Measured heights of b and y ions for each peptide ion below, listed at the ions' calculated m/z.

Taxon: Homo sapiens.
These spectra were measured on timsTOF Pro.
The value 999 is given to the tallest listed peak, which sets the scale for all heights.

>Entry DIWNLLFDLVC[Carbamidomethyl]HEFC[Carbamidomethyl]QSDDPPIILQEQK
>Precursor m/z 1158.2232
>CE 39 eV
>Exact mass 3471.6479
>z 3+
ProductMz   rel_int Annotation
=============================
  532.273       514        y4
  533.319       742    y9(2+)
  642.325       301        b5
  645.357       896        y5
  691.862       566   y12(2+)
  755.409       610        b6
  755.891       999   y13(2+)
  758.441       845        y6
  901.932       602   b14(2+)
  902.477       617        b7
  968.578       228        y8
  981.948       925   b15(2+)
 1065.630       705        y9
 1295.684       779       y11
//

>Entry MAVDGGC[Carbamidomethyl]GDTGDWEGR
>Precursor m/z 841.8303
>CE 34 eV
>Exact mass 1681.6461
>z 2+
ProductMz   rel_int Annotation
=============================
  203.085       830        b2
  417.180       633        b4
  474.202       767        b5
  531.223       999        b6
  547.262       437        y4
  691.254       856        b7
  719.311       419        y6
  748.275       687        b8
  820.358       642        y7
  863.302       490        b9
  935.385       785        y8
  964.350       687       b10
  992.407       223        y9
 1152.438        80       y10
 1209.459       348       y11
 1381.507       259       y13
//

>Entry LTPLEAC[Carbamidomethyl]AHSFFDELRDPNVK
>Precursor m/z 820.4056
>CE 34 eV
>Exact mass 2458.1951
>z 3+
ProductMz   rel_int Annotation
=============================
  360.224       478        y3
  457.277       999        y4
  485.769       690    y8(2+)
  554.318       666        b5
  625.356       636        b6
  728.405       412        y6
  733.867       563   y12(2+)
  785.386       509        b7
  837.915       593   y14(2+)
  841.489       351        y7
  917.931       696   y15(2+)
 1001.970       618   b17(2+)
 1017.971       497   y17(2+)
 1074.513       599   y18(2+)
 1123.039       993   y19(2+)
 1466.727       151       y12
//

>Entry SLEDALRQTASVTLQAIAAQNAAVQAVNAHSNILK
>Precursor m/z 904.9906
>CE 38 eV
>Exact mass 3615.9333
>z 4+
ProductMz   rel_int Annotation
=============================
  260.197       290        y2
  330.166       360        b3
  393.211       161    b7(2+)
  445.193       206        b4
  487.324        77        y4
  498.285       140    y9(2+)
  507.764       241    b9(2+)
  516.230       433        b5
  533.804       342   y10(2+)
  543.283       272   b10(2+)
  574.356       175        y5
  629.314       196        b6
  647.367       307   y12(2+)
  682.886       423   y13(2+)
  686.857       653   b13(2+)
  711.415       370        y6
  743.399       245   b14(2+)
  775.426       280   y15(2+)
  782.452       230        y7
  785.415       178        b7
  807.428       779   b15(2+)
  839.455       353   y16(2+)
  842.947       140   b16(2+)
  874.974       381   y17(2+)
  896.495       171        y8
  899.489       311   b17(2+)
  910.492       297   y18(2+)
  913.474        91        b8
  935.007       129   b18(2+)
  967.034       573   y19(2+)
  995.563       150        y9
 1002.553       999   y20(2+)
 1014.521       133        b9
 1066.582       454   y21(2+)
 1066.600       238       y10
 1085.559       175       b10
 1123.124       559   y22(2+)
 1172.591        94       b11
 1173.648       119   y23(2+)
 1194.659       178       y11
 1271.659       262       b12
 1293.727       203       y12
 1311.696       129   b26(2+)
 1372.707       220       b13
 1435.802       140       y14
//